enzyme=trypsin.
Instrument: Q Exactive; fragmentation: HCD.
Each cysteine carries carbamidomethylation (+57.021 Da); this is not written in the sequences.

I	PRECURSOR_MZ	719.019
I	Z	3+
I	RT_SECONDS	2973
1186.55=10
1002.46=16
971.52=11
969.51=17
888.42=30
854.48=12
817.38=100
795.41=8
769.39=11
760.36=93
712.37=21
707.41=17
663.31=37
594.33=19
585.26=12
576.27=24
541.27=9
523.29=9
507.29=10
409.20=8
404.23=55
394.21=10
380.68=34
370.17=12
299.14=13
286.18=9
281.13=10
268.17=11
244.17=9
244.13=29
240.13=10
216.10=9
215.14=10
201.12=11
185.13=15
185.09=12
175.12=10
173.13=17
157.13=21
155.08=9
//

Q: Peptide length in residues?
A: It contains 23 residues.

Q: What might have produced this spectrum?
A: VTGPPAALFDPSNAGPSGDAGTR
Confidence in the match: 99%

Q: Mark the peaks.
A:
175.12: y1
404.23: y4
576.27: y6
663.31: y7
760.36: y8
380.68: y8 2+
817.38: y9
409.20: y9 2+
888.42: y10
1002.46: y11
1186.55: y13
201.12: b2
523.29: b6
594.33: b7
707.41: b8
854.48: b9
969.51: b10
585.26: y13-NH3 2+
240.13: b3-H2O
173.13: a2
155.08: int(GP)
157.13: int(AL-CO)
185.09: int(PS)
185.13: int(AL)
281.13: int(PSN-H2O)
299.14: int(PSN)
370.17: int(PSNA)

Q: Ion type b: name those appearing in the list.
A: b2, b6, b7, b8, b9 and b10.

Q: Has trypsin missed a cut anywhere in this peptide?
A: No missed cleavages.

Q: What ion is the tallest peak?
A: The peak at m/z 817.38 comes from y9, that is, the last 9 residues (GPSGDAGTR), charge 1+.